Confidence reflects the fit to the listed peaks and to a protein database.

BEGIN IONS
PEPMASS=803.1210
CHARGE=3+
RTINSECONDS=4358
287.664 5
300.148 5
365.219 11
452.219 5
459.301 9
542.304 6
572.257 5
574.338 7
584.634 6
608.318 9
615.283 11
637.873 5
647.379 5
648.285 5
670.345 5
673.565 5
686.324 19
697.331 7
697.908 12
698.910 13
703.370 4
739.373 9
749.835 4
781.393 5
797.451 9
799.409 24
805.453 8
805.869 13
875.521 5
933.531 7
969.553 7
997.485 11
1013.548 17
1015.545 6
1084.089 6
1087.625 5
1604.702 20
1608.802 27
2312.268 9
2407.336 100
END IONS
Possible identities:
  KITEADLIEPPIGIITEN[Deamidated]GVRK 70%
  KITEADLIEPPIGLITEN[Deamidated]GVRK 20%
I/L variants: identical fragment masses.
Explained peaks (top candidate): 287.664 is y5^2 | 459.301 is y4 | 574.338 is y5 | 697.908 is y13^2 | 703.370 is y6 | 797.451 is parent-NH3^3 | 875.521 is y16^2 | 1013.548 is b9 | 1087.625 is y10 | 2407.336 is parent

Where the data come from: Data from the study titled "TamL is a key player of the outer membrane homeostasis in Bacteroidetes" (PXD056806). Sample: Flavobacterium johnsoniae. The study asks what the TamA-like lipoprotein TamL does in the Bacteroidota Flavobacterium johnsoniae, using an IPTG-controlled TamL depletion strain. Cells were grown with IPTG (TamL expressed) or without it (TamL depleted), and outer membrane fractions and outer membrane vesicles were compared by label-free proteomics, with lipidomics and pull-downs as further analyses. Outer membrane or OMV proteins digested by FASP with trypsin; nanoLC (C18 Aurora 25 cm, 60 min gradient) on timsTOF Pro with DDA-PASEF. Digested with trypsin. Data were collected on timsTOF Pro.